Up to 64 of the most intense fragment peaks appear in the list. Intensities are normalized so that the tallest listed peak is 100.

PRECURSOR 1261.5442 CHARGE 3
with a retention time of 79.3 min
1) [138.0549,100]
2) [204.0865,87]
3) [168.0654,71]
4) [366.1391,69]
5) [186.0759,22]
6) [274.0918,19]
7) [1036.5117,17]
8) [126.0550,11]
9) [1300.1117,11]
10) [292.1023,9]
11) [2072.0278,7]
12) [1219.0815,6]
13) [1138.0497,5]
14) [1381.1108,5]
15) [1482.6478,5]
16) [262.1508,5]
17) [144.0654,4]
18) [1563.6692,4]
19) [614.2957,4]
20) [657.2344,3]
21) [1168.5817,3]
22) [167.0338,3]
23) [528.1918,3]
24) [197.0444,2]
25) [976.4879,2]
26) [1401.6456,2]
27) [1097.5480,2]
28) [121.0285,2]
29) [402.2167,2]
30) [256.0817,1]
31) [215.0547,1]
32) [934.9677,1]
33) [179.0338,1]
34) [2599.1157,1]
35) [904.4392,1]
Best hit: KLC(+57.02)PDC(+57.02)PLLAPLN(+1913.68)DSR [probable, 90%]
PTMs: carbamidomethylation on C3, carbamidomethylation on C6 and an N-glycan of composition HexNAc4Hex5NeuAc1 on N13 | Mass error: +1.4 ppm | Explained intensity: 91% | Bonds covered: 5 of 15 | Protein match: Alpha-2-HS-glycoprotein (AHSG, P12763) | Order not fixed by the main ion series: K1-C3, P4-D5, C6-L9, P11-D14, S15-R16
Explained peaks: 262.15 = y2 +SR, 402.22 = b3 +KLC(+57.02), 614.30 = b5 +PD, 1097.55 = b9, 1168.58 = b10 +A, 138.05 = HexNAc fragment, 144.07 = HexNAc fragment, 168.07 = HexNAc-2H2O, 186.08 = HexNAc-H2O, 204.09 = HexNAc, 274.09 = NeuAc-H2O, 292.10 = NeuAc, 366.14 = HexHexNAc, 528.19 = Hex2HexNAc, 657.23 = HexHexNAcNeuAc, 934.97 = Y0++, 1036.51 = Y1++, 1138.05 = Y2++, 1219.08 = Y3++, 1300.11 = Y4++, 2072.03 = Y1

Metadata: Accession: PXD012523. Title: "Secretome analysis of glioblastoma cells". Species of origin: Homo sapiens. Experimental condition: strain: LN308 glioblastoma cell line; material: conditioned medium (secretome); medium: serum-free DMEM; extract: ethanol-precipitated proteins, tryptic digest. Proteins were subjected to digestion with trypsin. The measurements used Q Exactive as the mass spectrometer and HCD for fragmentation.